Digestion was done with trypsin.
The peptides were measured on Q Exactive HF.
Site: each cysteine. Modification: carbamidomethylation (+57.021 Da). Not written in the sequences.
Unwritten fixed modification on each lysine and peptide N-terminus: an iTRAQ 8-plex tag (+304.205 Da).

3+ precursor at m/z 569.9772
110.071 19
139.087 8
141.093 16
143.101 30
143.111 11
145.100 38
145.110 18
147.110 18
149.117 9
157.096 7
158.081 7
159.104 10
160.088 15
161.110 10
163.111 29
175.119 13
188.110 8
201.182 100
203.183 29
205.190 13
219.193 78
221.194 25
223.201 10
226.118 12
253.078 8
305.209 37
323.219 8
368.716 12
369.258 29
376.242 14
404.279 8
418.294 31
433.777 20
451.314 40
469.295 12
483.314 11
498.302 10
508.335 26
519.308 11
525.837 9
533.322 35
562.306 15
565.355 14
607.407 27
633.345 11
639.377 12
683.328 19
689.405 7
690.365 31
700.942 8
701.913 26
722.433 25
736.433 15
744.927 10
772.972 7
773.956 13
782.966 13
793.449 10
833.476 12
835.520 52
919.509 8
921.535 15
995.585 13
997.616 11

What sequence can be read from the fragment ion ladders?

In neutral form, the 3+ precursor at m/z 569.9772 has a mass of 1706.910 Da.

Reading the y ions from the C-terminus, with water plus a proton (19.018) as the start:
y1 451.314: +432.296 = K(+304.21)
y2 508.335: +57.021 = G
y3 639.377: +131.042 = M
y4 736.433: +97.056 = P
y5 793.449: +57.016 = G
MH+ minus the last y ion: 914.47 = a stretch of undetermined residues

Series: b; read from: N-terminus; start: a proton (1.007):
b1 376.242: +375.235 = A with the terminal +304.21
b ion 562.306: +186.064 = tentatively W, or A + D, or E + G, order unknown
b ion 633.345: +71.039 = A
b ion 690.365: +57.020 = G

b 690.365 plus y 793.449 differs from the neutral mass plus two protons by 225.11 = tentatively P + Q, order unknown

These steps get as far as A<186.064>AG<225.11>GPMGK, leaving the gaps open.

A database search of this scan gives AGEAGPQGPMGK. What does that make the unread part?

- GE: calculated 186.064, observed 186.064
- PQ: calculated 225.111, observed 225.11
Its calculated mass is 1706.924 Da, and the precursor gives 1706.910.

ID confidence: confident, 99%
Ions assigned: 451.314 = y1+; 508.335 = y2+; 639.377 = y3+; 736.433 = y4+; 368.716 = y4++; 793.449 = y5+; 376.242 = b1+; 562.306 = b3+; 633.345 = b4+; 690.365 = b5+; 305.209 = tag ion